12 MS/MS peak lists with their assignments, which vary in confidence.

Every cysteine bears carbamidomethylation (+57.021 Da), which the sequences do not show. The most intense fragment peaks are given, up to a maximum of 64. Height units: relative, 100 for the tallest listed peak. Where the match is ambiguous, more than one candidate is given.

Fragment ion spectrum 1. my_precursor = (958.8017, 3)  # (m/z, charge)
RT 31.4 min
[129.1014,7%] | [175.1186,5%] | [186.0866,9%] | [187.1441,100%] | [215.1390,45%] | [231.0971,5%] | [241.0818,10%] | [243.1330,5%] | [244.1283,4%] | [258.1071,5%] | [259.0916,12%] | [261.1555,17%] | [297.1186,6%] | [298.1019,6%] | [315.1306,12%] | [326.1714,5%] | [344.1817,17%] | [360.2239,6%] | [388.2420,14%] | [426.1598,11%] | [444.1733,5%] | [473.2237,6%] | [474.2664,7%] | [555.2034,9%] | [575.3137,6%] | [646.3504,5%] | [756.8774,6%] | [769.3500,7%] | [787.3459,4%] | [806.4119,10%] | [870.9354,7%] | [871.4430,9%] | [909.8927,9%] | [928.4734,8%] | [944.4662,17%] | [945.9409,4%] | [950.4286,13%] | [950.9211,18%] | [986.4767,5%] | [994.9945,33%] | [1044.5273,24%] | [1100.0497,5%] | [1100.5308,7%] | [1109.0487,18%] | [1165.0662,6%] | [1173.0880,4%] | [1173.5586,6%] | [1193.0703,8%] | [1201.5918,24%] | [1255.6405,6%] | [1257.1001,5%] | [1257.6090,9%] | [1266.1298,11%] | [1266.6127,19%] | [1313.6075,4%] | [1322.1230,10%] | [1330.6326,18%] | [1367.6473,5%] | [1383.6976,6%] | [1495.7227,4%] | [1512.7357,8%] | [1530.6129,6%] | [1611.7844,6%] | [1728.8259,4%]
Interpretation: TLEEGQEVTFEVEQGNRGPQATNVNK 99%
Cleavages seen: 18 of 25
Peak annotations: 129.1014 (y1-H2O); 186.0866 (int GQ); 187.1441 (a2); 215.1390 (b2); 231.0971 (int EE-CO); 241.0818 (int EE-H2O); 243.1330 (int LE); 244.1283 (y2-NH3); 258.1071 (int QE); 259.0916 (int EE); 261.1555 (y2); 297.1186 (int EGQ-H2O); 315.1306 (int EGQ); 326.1714 (b3-H2O); 344.1817 (b3); 360.2239 (y3); 444.1733 (int EEGQ); 473.2237 (b4); 474.2664 (y4); 575.3137 (y5); 646.3504 (y6); 756.8774 (y14++); 787.3459 (b7); 806.4119 (y15++); 870.9354 (y16++); 871.4430 (y16++ iso1); 944.4662 (y17++); 986.4767 (y18-NH3++); 994.9945 (y18++); 1044.5273 (y19++); 1100.0497 (y20-H2O++); 1100.5308 (y20-NH3++); 1109.0487 (y20++); 1173.0880 (y21++); 1193.0703 (y22-NH3++); 1201.5918 (y22++); 1255.6405 (y12); 1257.1001 (y23-H2O++); 1257.6090 (y23-H2O++ iso1); 1322.1230 (y24-NH3++); 1330.6326 (y24++); 1383.6976 (y13); 1495.7227 (y14-NH3); 1512.7357 (y14)

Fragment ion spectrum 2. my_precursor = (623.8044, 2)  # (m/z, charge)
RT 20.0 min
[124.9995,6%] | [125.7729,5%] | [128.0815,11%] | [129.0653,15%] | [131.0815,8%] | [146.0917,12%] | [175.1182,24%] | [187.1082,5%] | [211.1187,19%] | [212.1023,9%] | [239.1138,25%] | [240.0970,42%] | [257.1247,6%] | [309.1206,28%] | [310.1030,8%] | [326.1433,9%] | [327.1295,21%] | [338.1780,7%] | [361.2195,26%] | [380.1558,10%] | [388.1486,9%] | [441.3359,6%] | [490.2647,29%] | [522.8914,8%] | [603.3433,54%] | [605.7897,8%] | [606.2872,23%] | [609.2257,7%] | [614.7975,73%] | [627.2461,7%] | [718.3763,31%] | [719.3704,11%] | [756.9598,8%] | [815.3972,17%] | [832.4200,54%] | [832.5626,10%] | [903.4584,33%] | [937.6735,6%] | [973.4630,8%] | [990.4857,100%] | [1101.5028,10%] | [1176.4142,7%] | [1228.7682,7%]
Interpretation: QQSANDIESVR 99%
Cleavages seen: 8 of 10
Peak annotations: 175.1182 (y1); 187.1082 (int SV); 239.1138 (b2-H2O); 240.0970 (b2-NH3); 257.1247 (b2); 326.1433 (b3-H2O); 327.1295 (b3-NH3); 361.2195 (y3); 388.1486 (int SAND); 490.2647 (y4); 603.3433 (y5); 614.7975 (precursor-H2O++); 627.2461 (b6-NH3); 718.3763 (y6); 815.3972 (y7-NH3); 832.4200 (y7); 903.4584 (y8); 973.4630 (y9-NH3); 990.4857 (y9); 1101.5028 (y10-NH3)

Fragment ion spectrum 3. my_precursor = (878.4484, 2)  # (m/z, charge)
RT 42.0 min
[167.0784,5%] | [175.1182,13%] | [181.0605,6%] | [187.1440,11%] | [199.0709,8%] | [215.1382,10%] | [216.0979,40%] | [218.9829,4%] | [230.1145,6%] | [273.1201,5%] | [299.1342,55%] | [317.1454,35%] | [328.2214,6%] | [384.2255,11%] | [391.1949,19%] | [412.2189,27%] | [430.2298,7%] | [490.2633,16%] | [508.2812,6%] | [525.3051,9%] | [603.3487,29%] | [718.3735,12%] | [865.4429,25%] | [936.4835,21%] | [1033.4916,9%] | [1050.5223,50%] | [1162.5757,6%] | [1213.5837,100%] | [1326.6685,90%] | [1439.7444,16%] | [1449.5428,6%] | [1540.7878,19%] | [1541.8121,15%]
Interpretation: SQTILYNAFDIVSER 99%
Cleavages seen: 12 of 14
Peak annotations: 175.1182 (y1); 187.1440 (int TI-CO); 199.0709 (b2-NH3); 215.1382 (int TI); 216.0979 (b2); 230.1145 (int QT); 299.1342 (b3-H2O); 317.1454 (b3); 328.2214 (int TIL); 391.1949 (y3); 412.2189 (b4-H2O); 430.2298 (b4); 490.2633 (y4); 525.3051 (b5-H2O); 603.3487 (y5); 718.3735 (y6); 865.4429 (y7); 936.4835 (y8); 1033.4916 (y9-NH3); 1050.5223 (y9); 1213.5837 (y10); 1326.6685 (y11); 1439.7444 (y12); 1540.7878 (y13)

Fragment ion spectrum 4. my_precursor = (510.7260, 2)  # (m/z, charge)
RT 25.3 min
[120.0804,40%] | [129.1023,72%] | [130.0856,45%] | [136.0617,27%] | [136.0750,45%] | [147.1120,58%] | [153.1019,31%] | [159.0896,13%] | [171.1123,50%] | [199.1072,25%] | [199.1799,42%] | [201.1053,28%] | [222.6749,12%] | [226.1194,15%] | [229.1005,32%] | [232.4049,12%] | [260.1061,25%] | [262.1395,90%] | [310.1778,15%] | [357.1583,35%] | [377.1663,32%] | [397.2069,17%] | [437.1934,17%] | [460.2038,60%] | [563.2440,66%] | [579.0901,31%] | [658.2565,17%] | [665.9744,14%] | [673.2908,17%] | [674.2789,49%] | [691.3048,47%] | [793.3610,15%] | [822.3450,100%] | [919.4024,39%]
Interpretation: TPMQWDDK 99%
Cleavages seen: 7 of 7
Peak annotations: 129.1023 (y1-H2O); 130.0856 (y1-NH3); 147.1120 (y1); 159.0896 (immonium W); 171.1123 (a2); 199.1072 (b2); 201.1053 (int PM-CO); 229.1005 (int PM); 260.1061 (int MQ); 262.1395 (y2); 357.1583 (int PMQ); 377.1663 (y3); 460.2038 (y7++); 563.2440 (y4); 673.2908 (y5-H2O); 674.2789 (y5-NH3); 691.3048 (y5); 822.3450 (y6); 919.4024 (y7)

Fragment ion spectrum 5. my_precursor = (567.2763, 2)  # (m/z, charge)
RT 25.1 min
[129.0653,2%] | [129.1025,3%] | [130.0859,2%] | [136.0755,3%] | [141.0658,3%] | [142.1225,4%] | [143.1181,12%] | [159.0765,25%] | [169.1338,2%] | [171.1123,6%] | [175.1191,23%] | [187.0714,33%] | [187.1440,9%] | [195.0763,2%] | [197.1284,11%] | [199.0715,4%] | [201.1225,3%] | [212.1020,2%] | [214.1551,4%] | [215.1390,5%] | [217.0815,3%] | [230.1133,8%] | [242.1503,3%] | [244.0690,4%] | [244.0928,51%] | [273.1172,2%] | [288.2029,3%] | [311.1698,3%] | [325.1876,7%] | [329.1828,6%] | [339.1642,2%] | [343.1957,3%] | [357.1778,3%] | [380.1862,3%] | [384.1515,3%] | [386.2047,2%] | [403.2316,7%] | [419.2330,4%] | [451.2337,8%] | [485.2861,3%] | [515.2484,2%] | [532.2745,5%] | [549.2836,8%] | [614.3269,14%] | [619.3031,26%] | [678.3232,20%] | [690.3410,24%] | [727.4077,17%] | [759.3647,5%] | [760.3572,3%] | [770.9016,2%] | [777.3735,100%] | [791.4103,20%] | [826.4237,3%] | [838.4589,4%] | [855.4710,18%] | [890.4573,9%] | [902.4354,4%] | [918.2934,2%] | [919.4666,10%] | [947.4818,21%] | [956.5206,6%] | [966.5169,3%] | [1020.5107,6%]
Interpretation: DAGLSASELDR 99%
Cleavages seen: 8 of 10
Peak annotations: 129.0653 (int AG); 143.1181 (int GL-CO); 159.0765 (a2); 171.1123 (int GL); 175.1191 (y1); 187.0714 (b2); 199.0715 (int SE-H2O); 201.1225 (int LS); 217.0815 (int SE); 242.1503 (int AGL); 244.0928 (b3); 273.1172 (y2-NH3); 329.1828 (a4); 339.1642 (b4-H2O); 357.1778 (b4); 380.1862 (y7-H2O++); 386.2047 (y3-NH3); 403.2316 (y3); 515.2484 (b6); 532.2745 (y4); 619.3031 (y5); 690.3410 (y6); 759.3647 (y7-H2O); 760.3572 (y7-NH3); 777.3735 (y7); 890.4573 (y8); 947.4818 (y9)

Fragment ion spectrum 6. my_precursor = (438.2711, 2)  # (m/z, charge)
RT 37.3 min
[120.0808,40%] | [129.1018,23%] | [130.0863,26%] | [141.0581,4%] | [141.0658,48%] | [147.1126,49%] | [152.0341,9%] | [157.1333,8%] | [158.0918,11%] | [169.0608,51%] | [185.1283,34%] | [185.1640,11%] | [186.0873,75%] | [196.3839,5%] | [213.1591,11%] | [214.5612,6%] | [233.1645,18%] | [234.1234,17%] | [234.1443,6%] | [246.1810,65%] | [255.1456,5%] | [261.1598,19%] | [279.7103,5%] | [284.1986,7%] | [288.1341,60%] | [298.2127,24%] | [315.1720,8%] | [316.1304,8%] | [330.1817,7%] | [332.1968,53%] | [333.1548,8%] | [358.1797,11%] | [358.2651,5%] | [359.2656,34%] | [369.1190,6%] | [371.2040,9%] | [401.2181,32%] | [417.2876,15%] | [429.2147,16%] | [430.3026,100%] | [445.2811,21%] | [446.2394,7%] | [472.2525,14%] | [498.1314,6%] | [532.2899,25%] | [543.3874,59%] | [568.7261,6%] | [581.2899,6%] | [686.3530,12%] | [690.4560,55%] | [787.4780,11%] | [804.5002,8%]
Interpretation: ANFLALVK 99%
Cleavages seen: 7 of 7
Peak annotations: 120.0808 (immonium F); 129.1018 (y1-H2O); 130.0863 (y1-NH3); 147.1126 (y1); 157.1333 (int LA-CO); 158.0918 (a2); 169.0608 (b2-NH3); 185.1283 (int LA); 185.1640 (int LV-CO); 186.0873 (b2); 213.1591 (int LV); 233.1645 (int FL-CO); 246.1810 (y2); 261.1598 (int FL); 284.1986 (int ALV); 298.2127 (int LAL); 316.1304 (b3-NH3); 332.1968 (int FLA); 333.1548 (b3); 359.2656 (y3); 429.2147 (b4-NH3); 430.3026 (y4); 445.2811 (int FLAL); 446.2394 (b4); 543.3874 (y5); 690.4560 (y6); 787.4780 (y7-NH3); 804.5002 (y7)

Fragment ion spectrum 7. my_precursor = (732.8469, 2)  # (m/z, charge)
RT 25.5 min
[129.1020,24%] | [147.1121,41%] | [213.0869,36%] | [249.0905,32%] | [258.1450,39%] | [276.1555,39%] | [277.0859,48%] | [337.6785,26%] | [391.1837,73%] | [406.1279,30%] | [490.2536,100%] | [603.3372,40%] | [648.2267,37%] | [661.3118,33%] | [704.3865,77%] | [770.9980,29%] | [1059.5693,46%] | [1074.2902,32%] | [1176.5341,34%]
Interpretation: M(ox)EENQITIVDEK 99%
Cleavages seen: 9 of 11
Peak annotations: 129.1020 (y1-H2O); 147.1121 (y1); 213.0869 (b2-CH4SO); 249.0905 (a2); 258.1450 (y2-H2O); 276.1555 (y2); 277.0859 (b2); 391.1837 (y3); 406.1279 (b3); 490.2536 (y4); 603.3372 (y5); 648.2267 (b5); 704.3865 (y6); 1059.5693 (y9)

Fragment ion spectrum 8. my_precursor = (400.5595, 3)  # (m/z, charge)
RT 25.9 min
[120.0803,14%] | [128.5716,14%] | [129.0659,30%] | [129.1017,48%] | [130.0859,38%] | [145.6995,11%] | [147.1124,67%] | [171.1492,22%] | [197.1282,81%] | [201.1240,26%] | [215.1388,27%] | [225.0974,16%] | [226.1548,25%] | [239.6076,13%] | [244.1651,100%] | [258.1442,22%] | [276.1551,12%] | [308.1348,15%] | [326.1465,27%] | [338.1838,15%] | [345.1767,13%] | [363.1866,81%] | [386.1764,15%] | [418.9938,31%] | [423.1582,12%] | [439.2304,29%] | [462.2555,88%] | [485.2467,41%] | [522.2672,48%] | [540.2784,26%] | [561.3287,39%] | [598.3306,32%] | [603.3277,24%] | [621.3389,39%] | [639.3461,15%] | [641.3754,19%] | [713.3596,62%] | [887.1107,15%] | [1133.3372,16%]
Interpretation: TSHITVVVSEK 99%
Cleavages seen: 8 of 10
Peak annotations: 129.1017 (y1-H2O); 130.0859 (y1-NH3); 147.1124 (y1); 197.1282 (int IT-H2O); 201.1240 (int TV); 215.1388 (int IT); 225.0974 (int SH); 258.1442 (y2-H2O); 276.1551 (y2); 308.1348 (b3-H2O); 326.1465 (b3); 338.1838 (int SHI); 345.1767 (y3-H2O); 363.1866 (y3); 439.2304 (b4); 462.2555 (y4); 522.2672 (b5-H2O); 540.2784 (b5); 561.3287 (y5); 621.3389 (b6-H2O); 639.3461 (b6)

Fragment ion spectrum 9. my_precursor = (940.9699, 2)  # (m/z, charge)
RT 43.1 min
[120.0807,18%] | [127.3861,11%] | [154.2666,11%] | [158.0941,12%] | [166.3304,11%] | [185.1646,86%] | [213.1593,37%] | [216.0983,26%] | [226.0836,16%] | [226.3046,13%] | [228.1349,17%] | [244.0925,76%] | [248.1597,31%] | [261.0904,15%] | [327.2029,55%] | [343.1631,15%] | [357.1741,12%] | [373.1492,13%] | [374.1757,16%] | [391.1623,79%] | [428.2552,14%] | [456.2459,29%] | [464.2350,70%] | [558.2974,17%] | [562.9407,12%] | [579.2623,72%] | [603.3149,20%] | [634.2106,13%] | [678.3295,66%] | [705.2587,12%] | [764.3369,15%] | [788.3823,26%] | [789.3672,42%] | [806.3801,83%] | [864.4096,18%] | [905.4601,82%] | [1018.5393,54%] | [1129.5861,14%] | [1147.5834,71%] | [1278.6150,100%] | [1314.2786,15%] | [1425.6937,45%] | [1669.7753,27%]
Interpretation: LVNEFMELVQVDSETK 99%
Cleavages seen: 12 of 15
Peak annotations: 120.0807 (immonium F); 185.1646 (a2); 213.1593 (b2); 216.0983 (int NE-CO); 226.0836 (int NE-H2O); 228.1349 (int VQ); 244.0925 (int NE); 248.1597 (y2); 261.0904 (int ME); 327.2029 (b3); 343.1631 (int VNE); 373.1492 (int NEF-H2O); 374.1757 (int MEL); 391.1623 (int NEF); 456.2459 (b4); 464.2350 (y4); 579.2623 (y5); 603.3149 (b5); 678.3295 (y6); 788.3823 (y7-H2O); 789.3672 (y7-NH3); 806.3801 (y7); 905.4601 (y8); 1018.5393 (y9); 1147.5834 (y10); 1278.6150 (y11); 1425.6937 (y12)

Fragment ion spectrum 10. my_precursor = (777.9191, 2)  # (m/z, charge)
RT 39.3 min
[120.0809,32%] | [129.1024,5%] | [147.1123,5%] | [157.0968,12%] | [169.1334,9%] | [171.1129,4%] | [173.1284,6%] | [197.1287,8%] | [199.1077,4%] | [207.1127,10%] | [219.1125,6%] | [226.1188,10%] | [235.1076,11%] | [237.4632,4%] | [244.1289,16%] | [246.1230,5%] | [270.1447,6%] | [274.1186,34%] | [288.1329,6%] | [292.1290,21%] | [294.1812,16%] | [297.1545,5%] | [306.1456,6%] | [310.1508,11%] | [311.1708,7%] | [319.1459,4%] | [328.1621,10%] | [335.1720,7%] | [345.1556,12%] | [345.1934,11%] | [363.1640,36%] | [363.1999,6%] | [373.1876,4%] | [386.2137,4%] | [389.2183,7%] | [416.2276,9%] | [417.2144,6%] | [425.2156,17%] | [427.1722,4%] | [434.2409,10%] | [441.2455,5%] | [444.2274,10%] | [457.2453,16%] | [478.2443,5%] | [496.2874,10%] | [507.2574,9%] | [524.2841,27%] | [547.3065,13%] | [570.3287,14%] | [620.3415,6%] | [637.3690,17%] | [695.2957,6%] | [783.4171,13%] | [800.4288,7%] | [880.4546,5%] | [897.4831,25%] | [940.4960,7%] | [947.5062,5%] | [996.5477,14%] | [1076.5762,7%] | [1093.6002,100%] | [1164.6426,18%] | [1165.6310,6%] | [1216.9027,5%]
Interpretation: VGSFAPVNNVLYFK 50% / VGSFAPVNNVIYFK 50%
These differ only by I and L, which have the same mass.
Peak annotations for the first candidate: 120.0809 (immonium F); 129.1024 (a2); 147.1123 (y1); 157.0968 (b2); 169.1334 (int PV-CO); 197.1287 (int PV); 207.1127 (int SF-CO); 219.1125 (int FA); 226.1188 (b3-H2O); 235.1076 (int SF); 244.1289 (b3); 274.1186 (int GSF-H2O); 288.1329 (int SFA-H2O); 292.1290 (int GSF); 294.1812 (y2); 306.1456 (int SFA); 311.1708 (int PVN); 328.1621 (int VNN); 363.1640 (int GSFA); 373.1876 (b4-H2O); 425.2156 (int PVNN); 441.2455 (int NNVL); 444.2274 (b5-H2O); 457.2453 (y3); 524.2841 (int PVNNV); 547.3065 (y9++); 570.3287 (y4); 637.3690 (int PVNNVL); 880.4546 (y7-NH3); 897.4831 (y7); 996.5477 (y8); 1076.5762 (y9-NH3); 1093.6002 (y9); 1164.6426 (y10)

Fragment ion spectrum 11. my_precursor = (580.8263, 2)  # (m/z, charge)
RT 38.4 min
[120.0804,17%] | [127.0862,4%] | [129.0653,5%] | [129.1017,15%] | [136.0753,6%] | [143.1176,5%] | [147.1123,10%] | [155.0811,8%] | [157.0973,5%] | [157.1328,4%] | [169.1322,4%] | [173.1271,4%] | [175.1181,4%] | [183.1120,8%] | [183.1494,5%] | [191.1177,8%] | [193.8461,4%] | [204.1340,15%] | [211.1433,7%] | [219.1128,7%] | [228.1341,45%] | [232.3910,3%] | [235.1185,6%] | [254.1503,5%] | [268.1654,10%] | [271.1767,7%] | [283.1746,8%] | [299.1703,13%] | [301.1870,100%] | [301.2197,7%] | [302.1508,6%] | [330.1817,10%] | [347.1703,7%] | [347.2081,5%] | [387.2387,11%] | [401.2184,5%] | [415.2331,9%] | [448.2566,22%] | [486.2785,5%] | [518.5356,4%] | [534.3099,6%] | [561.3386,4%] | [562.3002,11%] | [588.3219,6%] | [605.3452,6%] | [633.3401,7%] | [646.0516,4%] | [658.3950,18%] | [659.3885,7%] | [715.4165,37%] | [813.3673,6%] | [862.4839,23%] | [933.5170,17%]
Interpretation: AGVAFGPLFPGK 99%
Cleavages seen: 10 of 11
Peak annotations: 120.0804 (immonium F); 127.0862 (int GP-CO); 129.0653 (b2); 129.1017 (y1-H2O); 147.1123 (y1); 155.0811 (int GP); 157.0973 (int GV); 183.1494 (int PL-CO); 191.1177 (int AF-CO); 204.1340 (y2); 211.1433 (int PL); 219.1128 (int AF); 228.1341 (b3); 268.1654 (int GPL); 271.1767 (a4); 283.1746 (y3-H2O); 299.1703 (b4); 301.1870 (y3); 302.1508 (int FGP); 415.2331 (int FGPL); 448.2566 (y4); 561.3386 (y5); 658.3950 (y6); 715.4165 (y7); 862.4839 (y8); 933.5170 (y9)

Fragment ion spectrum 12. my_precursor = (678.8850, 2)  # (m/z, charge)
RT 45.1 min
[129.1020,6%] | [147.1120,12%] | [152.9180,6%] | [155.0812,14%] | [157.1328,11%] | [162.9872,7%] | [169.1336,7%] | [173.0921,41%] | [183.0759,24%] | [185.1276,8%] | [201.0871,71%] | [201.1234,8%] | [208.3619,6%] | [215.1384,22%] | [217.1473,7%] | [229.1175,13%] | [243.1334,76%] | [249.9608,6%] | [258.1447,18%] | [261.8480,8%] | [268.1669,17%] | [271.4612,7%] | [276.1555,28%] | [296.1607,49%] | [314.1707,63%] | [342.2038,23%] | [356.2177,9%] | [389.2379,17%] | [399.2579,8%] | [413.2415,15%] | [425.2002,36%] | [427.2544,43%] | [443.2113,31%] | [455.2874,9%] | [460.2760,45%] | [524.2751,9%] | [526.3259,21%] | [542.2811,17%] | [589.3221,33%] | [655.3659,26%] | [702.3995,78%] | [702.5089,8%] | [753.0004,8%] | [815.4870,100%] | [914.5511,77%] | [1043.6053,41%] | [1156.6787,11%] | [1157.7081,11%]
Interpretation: EALEVIIEAIEK 99%
Cleavages seen: 10 of 11
Peak annotations: 129.1020 (y1-H2O); 147.1120 (y1); 157.1328 (int AL-CO); 173.0921 (a2); 183.0759 (b2-H2O); 185.1276 (int AL); 201.0871 (b2); 201.1234 (int EV-CO); 215.1384 (int LE-CO); 229.1175 (int EV); 243.1334 (int LE); 258.1447 (y2-H2O); 276.1555 (y2); 296.1607 (b3-H2O); 314.1707 (b3); 342.2038 (int LEV); 356.2177 (int IIE); 389.2379 (y3); 413.2415 (int ALEV); 425.2002 (b4-H2O); 427.2544 (int IIEA); 443.2113 (b4); 455.2874 (int LEVI); 460.2760 (y4); 524.2751 (b5-H2O); 542.2811 (b5); 589.3221 (y5); 655.3659 (b6); 702.3995 (y6); 815.4870 (y7); 914.5511 (y8); 1043.6053 (y9); 1156.6787 (y10)

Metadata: Digestion of the proteins employed trypsin. MS instrument: Q Exactive HF | fragmentation: HCD.